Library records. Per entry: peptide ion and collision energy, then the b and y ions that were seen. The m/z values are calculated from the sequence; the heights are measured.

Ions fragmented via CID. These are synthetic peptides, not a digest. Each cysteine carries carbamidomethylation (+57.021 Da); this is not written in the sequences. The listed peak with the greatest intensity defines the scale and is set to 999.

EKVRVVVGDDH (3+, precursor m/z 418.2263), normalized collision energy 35
129.5760 32 b2++
136.0555 16 y2++
156.0768 81 y1
222.0797 81 y4++
271.1037 322 y2
321.1481 48 y6++
356.2292 32 b6++
357.2133 32 b3
370.6823 48 y7++
386.1306 145 y3
405.7634 226 b7++
443.1521 580 y4
448.7329 193 y8++
491.7876 97 b9++
498.2671 387 y9++
513.3143 32 b4
542.2205 999 y5
549.3011 64 b10++
562.3146 64 y10++
641.2889 32 y6

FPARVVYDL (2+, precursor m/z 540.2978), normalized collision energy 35
245.1284 90 b2
316.1656 20 b3
382.7187 240 y6++
410.1922 10 y3
417.2371 10 b7++
418.2372 410 y7++
466.7636 290 y8++
474.7505 999 b8++
509.2606 50 y4
608.3290 10 y5
764.4301 120 y6
833.4669 120 b7
835.4672 190 y7
948.4938 110 b8

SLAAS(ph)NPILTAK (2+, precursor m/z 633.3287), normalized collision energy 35
201.1234 60 b2
218.1499 80 y2
272.1605 80 b3
319.1976 180 y3
343.1976 50 b4
432.2816 190 y4
497.7521 40 y9++
510.1960 140 b5
533.2706 509 y10++
545.3657 20 y5
589.8127 70 y11++
624.2389 999 b6
642.4185 140 y6
721.2916 20 b7
756.4614 80 y7
834.3757 30 b8
923.4598 120 y8
947.4598 30 b9
994.4969 130 y9
1048.5074 40 b10
1065.5341 130 y10
1119.5446 50 b11

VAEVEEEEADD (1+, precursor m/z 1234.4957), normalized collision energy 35
528.2664 40 b5
657.3090 130 b6
707.2366 50 y6
786.3516 330 b7
836.2792 60 y7
915.3942 619 b8
935.3477 40 y8
986.4313 999 b9
1064.3903 30 y9
1101.4583 939 b10

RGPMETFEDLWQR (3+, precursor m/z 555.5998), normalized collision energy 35
175.1190 110 y1
245.1321 30 y3++
286.1365 50 b5++
301.6741 50 y4++
303.1775 270 y2
311.1826 10 b3
336.6603 40 b6++
359.1876 130 y5++
410.1945 100 b7++
423.7089 70 y6++
442.2231 70 b4
474.7158 340 b8++
489.2568 849 y3
497.2431 110 y7++
532.2293 280 b9++
547.7669 70 y8++
571.2657 110 b5
588.7713 999 b10++
602.3409 110 y4
612.2882 30 y9++
672.3134 220 b6
681.8110 639 b11++
717.3679 330 y5
726.3348 10 y11++
745.8403 729 b12++
819.3818 120 b7
846.4105 230 y6
948.4244 50 b8
993.4789 30 y7
1063.4513 120 b9
1176.5354 70 b10

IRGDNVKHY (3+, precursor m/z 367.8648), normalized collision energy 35
135.5999 937 b2++
182.0812 874 y1
221.6241 31 b4++
270.1924 94 b2
273.6554 250 y4++
278.6455 62 b5++
319.1401 437 y2
330.6768 999 y5++
416.7010 94 y7++
442.2408 905 b4
447.2350 531 y3
460.7567 718 b8++
494.7516 62 y8++
546.3035 125 y4
556.2838 437 b5
655.3522 94 b6
783.4471 312 b7